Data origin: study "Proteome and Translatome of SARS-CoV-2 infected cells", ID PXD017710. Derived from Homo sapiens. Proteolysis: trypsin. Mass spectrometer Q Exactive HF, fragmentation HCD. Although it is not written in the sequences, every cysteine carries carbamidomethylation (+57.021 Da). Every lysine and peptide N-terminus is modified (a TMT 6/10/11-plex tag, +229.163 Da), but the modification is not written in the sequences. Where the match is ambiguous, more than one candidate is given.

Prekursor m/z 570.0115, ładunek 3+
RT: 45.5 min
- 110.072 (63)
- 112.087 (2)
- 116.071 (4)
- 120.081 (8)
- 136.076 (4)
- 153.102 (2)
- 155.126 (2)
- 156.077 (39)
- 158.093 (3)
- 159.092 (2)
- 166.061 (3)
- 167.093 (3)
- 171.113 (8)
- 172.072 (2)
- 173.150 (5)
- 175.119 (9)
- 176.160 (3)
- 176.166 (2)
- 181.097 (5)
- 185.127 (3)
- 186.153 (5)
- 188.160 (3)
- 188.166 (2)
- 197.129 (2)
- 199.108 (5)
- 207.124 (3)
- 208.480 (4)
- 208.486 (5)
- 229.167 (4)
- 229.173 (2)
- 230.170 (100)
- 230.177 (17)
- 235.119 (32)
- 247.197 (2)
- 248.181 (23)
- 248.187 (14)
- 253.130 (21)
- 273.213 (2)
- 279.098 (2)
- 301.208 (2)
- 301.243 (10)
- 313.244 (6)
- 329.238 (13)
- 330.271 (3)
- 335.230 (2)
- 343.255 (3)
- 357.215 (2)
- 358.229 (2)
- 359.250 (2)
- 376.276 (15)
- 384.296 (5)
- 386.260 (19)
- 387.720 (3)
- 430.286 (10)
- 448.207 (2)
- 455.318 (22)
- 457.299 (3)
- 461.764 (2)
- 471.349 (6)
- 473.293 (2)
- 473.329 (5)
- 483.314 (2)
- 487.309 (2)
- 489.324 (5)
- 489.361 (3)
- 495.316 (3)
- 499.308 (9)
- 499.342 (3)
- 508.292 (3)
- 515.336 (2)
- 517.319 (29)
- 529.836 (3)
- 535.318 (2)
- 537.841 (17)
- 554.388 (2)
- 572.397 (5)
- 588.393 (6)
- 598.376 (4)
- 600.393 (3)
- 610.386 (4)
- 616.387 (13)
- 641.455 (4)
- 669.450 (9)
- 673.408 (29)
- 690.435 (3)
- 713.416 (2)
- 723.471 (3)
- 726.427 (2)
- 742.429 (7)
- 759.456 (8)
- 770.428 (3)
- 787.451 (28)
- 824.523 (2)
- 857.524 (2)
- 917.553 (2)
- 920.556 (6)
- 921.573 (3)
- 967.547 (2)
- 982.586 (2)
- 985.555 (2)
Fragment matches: 156.077 (y1), 253.130 (y2), 610.386 (y3), 723.471 (y4), 824.523 (y5), 921.573 (y6), 329.238 (b1), 430.286 (b2), 517.319 (b3), 616.387 (b4), 673.408 (b5), 787.451 (b6), 985.555 (b8), 235.119 (y2-H2O), 499.308 (b3-H2O), 598.376 (b4-H2O), 770.428 (b6-NH3), 967.547 (b8-H2O), 301.243 (a1), 489.324 (a3), 588.393 (a4), 759.456 (a6), 554.388 (int. TIK-H2O), 572.397 (int. TIK), 669.450 (int. PTIK), 110.072 (immonium H), 230.170 (tag ion)
Peptide: VTSVGNPTIKPH
Estimated confidence: almost certain, 99%
Modified residues: only the fixed ones
Monoisotopic mass: 1707.0085 Da
Matched intensity: 57%
Bonds covered: 11 of 11
Protein's organism: Homo sapiens
Cleavage: one end was not made by the enzyme
Residues the ladder does not order: none